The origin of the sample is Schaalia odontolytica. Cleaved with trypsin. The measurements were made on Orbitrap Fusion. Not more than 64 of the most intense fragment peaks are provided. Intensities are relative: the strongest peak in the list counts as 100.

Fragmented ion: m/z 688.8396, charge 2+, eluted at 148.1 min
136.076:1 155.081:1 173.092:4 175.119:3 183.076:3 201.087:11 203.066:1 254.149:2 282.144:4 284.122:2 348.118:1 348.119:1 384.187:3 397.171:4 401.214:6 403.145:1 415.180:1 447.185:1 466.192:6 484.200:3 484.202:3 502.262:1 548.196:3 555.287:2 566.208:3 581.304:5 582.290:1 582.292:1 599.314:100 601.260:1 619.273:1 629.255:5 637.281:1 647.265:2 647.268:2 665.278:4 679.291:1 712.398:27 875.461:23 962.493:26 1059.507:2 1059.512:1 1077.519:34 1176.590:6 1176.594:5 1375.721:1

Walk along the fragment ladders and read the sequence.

The uncharged mass of the precursor at m/z 688.8396 (2+) is 1375.665 Da.

y ions read from the C-terminal end; the starting point is water plus a proton (19.018):
y1 175.119: +156.101 = R
y3 401.214: +226.095 = a gap, perhaps E + P
y4 502.262: +101.048 = T
y5 599.314: +97.052 = P
y6 712.398: +113.084 = L/I
y7 875.461: +163.063 = Y
y8 962.493: +87.032 = S
y9 1077.519: +115.026 = D
y10 1176.590: +99.071 = V
From the final y ion to the whole peptide (MH+): 200.08 = a gap, perhaps A + E

b series (read from the N-terminus; start 1.007, a proton):
b2 201.087: +200.080 = a gap, perhaps A + E
b4 415.180: +214.093 = a gap, perhaps D + V
b6 665.278: +250.098 = a gap, perhaps S + Y

Combined: (200.080 Da)VDSYLPT(226.095 Da)R. These steps give only the mass of each gap. L is written for L/I.

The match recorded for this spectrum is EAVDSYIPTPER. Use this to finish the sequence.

Gap 200.080 -> EA (200.080)
Gap 226.095 -> PE (226.095)
The whole peptide comes to 1375.662 Da, against 1375.665 measured.

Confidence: 99%
Assignments: 599.314 [y(5)] | 1077.519 [y(9)] | 712.398 [y(6)] | 962.493 [y(8)] | 875.461 [y(7)] | 201.087 [b(2)] | 1176.590 [y(10)] | 401.214 [y(3)] | 581.304 [y(5)-H2O] | 397.171 [b(4)-H2O] | 173.092 [a(2)] | 665.278 [b(6)] | 282.144 [b(3)-H2O] | 484.202 [b(5)-H2O] | 183.076 [b(2)-H2O] | 384.187 [y(3)-NH3] | 175.119 [y(1)] | 647.268 [b(6)-H2O] | 415.180 [b(4)] | 637.281 [a(6)] | 582.290 [y(5)-NH3] | 502.262 [y(4)] | 1059.512 [y(9)-H2O] | 203.066 [int DS] | 136.076 [immonium Y]